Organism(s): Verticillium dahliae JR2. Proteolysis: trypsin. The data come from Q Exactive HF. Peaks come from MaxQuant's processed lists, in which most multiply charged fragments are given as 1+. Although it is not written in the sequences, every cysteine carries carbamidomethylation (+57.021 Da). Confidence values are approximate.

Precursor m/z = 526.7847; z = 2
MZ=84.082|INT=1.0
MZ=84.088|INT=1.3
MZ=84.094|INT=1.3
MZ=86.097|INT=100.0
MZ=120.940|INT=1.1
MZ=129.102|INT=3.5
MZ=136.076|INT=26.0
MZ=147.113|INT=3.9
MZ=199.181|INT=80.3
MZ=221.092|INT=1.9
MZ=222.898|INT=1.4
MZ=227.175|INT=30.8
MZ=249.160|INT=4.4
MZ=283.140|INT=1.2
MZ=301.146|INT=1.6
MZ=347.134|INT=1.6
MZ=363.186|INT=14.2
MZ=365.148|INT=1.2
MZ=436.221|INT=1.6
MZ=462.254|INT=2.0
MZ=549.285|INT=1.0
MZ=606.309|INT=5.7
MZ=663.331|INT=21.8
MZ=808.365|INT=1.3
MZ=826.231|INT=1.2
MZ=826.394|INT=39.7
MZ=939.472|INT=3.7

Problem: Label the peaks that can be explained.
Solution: y1 = 147.113, y3 = 363.186, y4 = 462.254, y5 = 549.285, y6 = 606.309, y7 = 663.331, y8 = 826.394, y9 = 939.472, b2 = 227.175, y1-H2O = 129.102, a2 = 199.181, internal YG = 221.092, internal YGGS = 365.148, imm. K-NH3 = 84.082, imm. L/I = 86.097, imm. Y = 136.076

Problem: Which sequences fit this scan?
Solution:
1. ILYGGSVSEK (0.99)

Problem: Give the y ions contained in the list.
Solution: y1, y3, y4, y5, y6, y7, y8 and y9.

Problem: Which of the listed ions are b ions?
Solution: b2.

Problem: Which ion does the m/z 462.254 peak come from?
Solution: Identity of m/z 462.254: y4 - the last 4 residues (VSEK), charge 1+.